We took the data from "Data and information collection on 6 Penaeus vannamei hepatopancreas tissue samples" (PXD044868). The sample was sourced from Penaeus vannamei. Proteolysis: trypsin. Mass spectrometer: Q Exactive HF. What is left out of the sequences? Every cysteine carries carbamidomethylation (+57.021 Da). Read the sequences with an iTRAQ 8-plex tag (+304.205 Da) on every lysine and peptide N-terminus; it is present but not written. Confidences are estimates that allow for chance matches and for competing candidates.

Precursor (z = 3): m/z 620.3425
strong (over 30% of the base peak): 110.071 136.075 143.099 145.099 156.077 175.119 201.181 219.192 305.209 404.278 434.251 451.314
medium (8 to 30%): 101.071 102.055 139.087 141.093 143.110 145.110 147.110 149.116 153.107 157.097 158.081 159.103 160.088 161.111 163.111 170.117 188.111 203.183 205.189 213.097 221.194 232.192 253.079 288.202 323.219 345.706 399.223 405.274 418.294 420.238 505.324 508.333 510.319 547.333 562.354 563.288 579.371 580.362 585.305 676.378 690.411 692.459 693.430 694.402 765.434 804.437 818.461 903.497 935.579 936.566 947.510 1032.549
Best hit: VTNAQEFANEK
Confidence in the match: confident
Other contenders: nothing close
Calculated mass: 1858.0046 Da; Matched intensity: 24%; Cleavages seen: 9 of 10; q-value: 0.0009; Neutral mass: 1858.006 Da; Cleavage: one end was not made by the enzyme; Residues the ladder does not order: N3-A4
Matched peaks: imm(Q) at 101.071 | imm(E) at 102.055 | intact tag at 305.209 | b1 at 404.278 | y1 at 451.314 | b2 at 505.324 | y2-18 at 562.354 | y2 at 580.362 | y7^2 at 585.305 | b4 at 690.411 | y3 at 694.402 | y4 at 765.434 | b5 at 818.461 | b6 at 947.510